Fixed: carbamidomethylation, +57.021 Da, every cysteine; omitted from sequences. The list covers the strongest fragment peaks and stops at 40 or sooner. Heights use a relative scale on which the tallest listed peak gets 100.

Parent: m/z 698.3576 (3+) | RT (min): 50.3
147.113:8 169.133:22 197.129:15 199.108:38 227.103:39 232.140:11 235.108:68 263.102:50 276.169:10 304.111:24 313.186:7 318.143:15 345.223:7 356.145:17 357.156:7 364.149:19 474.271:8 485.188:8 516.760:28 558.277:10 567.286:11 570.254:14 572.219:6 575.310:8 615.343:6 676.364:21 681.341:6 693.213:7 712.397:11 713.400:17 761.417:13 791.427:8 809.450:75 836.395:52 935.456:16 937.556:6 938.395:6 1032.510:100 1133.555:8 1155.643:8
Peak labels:
* 147.113 = y1+
* 615.343 = y6+
* 712.397 = y7+
* 809.450 = y8+
* 1155.643 = y11+
* 761.417 = y15++
* 227.103 = b2+
* 356.145 = b3+
* 485.188 = b4+
* 572.219 = b5+
* 199.108 = a2+
Peptide call: PEEESPPTAAFKPPPSLGNK [0.99]
PTMs: none; Chemical formula: C94H145N23O31; Calculated mass: 2092.0477 Da; Precursor mass error: +1.6 ppm; Intensity explained: 28%; Bonds covered: 9 of 19; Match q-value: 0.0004; Species: Bos taurus; Neutral mass: 2092.051 Da; Specificity: one end was not made by the enzyme; Order not shown by the fragments: P1-E2, P6-A9, A10-K12, P15-N19

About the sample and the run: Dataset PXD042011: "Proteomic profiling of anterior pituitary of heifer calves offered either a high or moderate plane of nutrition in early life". The material is from Bos taurus. Sample conditions: material: anterior pituitary; time: 21 weeks of age. Proteolysis was carried out with trypsin. Which instrument and fragmentation? Q Exactive HF and HCD.